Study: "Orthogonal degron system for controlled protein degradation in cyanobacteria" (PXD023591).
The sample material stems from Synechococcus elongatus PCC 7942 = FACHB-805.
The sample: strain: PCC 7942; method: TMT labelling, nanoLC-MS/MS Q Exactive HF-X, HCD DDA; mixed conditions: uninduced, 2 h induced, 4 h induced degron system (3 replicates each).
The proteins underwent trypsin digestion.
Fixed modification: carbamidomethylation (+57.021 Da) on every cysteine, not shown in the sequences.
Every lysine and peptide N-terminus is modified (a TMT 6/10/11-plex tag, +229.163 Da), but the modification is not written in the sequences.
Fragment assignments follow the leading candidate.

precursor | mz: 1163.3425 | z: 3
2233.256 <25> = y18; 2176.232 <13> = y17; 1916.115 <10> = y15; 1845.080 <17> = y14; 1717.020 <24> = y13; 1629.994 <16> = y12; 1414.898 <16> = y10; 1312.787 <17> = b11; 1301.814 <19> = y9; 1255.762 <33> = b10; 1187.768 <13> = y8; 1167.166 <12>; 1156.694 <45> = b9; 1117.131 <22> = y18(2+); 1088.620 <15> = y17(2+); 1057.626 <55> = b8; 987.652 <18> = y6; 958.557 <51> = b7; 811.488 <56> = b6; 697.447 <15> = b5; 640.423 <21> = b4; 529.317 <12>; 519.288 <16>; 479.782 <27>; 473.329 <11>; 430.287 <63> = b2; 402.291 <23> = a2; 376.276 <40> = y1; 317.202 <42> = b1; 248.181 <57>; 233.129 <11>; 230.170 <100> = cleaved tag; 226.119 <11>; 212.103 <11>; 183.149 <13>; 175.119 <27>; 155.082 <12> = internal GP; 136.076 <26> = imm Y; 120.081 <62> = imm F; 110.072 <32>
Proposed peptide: SLPLGNFVVVGPYAQSSQLNTVLQTLRK
Est. probability: 99%
Also possible: nothing close
Elemental formula: C153[13C]8H265N39[15N]2O44
Calculated mass: 3486.9968 Da
Precursor mass error: +2.5 ppm
Bonds covered: 19 of 27
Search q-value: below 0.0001
Stretches of unproven order: P3-L4, P12-Y13, S17-Q18, T21-V22, L23-R27